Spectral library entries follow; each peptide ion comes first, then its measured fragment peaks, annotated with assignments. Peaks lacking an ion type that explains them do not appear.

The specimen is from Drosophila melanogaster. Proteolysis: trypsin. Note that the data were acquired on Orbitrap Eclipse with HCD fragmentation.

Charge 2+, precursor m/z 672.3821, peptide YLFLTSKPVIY
120.081,551 (imm F)|136.076,1000 (imm Y)|182.081,123 (y1)|249.160,535 (a2)|277.155,404 (b2)|424.223,132 (b3)|491.286,135 (y4)|807.461,175 (y7)|
1067.611,135 (y9)
Estimated confidence: 0.98

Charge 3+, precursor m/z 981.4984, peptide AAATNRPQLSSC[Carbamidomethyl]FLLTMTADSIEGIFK
294.181,398 (y2)|464.287,367 (y4)|505.772,115 (b10++)|585.310,255 (b6)|593.329,290 (y5)|620.299,146 (b12-H2O++)|620.799,150 (b12-H2O++ 13C)|629.303,110 (b12++)|
702.838,264 (b13++)|706.413,111 (y6)|759.381,161 (b14++)|793.444,343 (y7)|810.420,215 (b8)|866.448,102 (b16++)|866.943,129 (b16++ 13C)|908.471,437 (y8)|
923.504,353 (b9)|979.509,644 (y9)|1010.536,238 (b10)|1080.556,1000 (y10)|1097.566,146 (b11)|1211.598,536 (y11)|1257.601,231 (b12)|1294.629,130 (y12-H2O)|
1312.645,742 (y12)|1376.675,165 (a13)|1404.669,257 (b13)|1407.711,125 (y13-H2O)|1425.729,289 (y13)|1489.756,141 (a14)|1517.755,254 (b14)|1518.754,327 (b14 13C)|
1630.837,170 (b15)
Estimated confidence: 0.99

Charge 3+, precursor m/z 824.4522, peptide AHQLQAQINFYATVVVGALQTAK
201.123,146 (y2-NH3)|209.103,144 (b2)|228.134,217 (internal IN)|242.149,128 (internal QL)|319.197,228 (y3)|447.256,164 (y4)|450.246,164 (b4)|560.339,135 (y5)|
576.301,535 (b10++)|578.301,234 (b5)|631.376,182 (y6)|649.340,148 (b6)|657.833,163 (b11++)|688.398,1000 (y7)|693.353,150 (b12++)|777.400,295 (b7)|
787.465,764 (y8)|886.533,935 (y9)|890.482,359 (b8)|985.602,293 (y10)|1004.524,266 (b9)|1086.651,166 (y11)|1151.590,440 (b10)|1157.691,139 (y12)|
1468.734,131 (b13-H2O)
Estimated confidence: 0.99